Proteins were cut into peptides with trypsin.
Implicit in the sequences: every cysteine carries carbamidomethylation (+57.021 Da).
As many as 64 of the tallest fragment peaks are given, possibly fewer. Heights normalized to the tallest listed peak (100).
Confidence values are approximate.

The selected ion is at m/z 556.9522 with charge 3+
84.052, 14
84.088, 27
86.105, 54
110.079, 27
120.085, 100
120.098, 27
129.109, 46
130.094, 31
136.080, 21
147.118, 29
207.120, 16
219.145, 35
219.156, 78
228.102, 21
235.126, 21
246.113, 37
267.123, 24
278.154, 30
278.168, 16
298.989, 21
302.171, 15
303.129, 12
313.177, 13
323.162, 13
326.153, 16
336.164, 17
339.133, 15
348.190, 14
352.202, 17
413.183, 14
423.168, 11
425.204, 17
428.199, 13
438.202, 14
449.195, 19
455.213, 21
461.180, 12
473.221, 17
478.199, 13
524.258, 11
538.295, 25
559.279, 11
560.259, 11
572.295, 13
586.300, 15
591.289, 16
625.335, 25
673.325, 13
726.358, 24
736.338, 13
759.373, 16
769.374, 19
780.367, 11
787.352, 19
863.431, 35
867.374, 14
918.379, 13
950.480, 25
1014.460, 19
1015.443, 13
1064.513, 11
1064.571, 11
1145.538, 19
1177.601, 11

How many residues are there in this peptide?
Residue count: 15.

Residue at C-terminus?
Lysine, written K.

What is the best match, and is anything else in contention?
VFSGTLNSHTSFLMK
Chance of being right: 99%

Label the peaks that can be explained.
[(863.431, "y7"), (219.145, "a2"), (278.154, "y2"), (147.118, "y1"), (625.335, "y5"), (538.295, "y4"), (950.480, "y8"), (726.358, "y6"), (348.190, "int. SFL"), (413.183, "int. SHTS"), (313.177, "y5 2+"), (1177.601, "y10"), (524.258, "y9-NH3 2+"), (1064.513, "y9")]

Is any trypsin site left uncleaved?
No.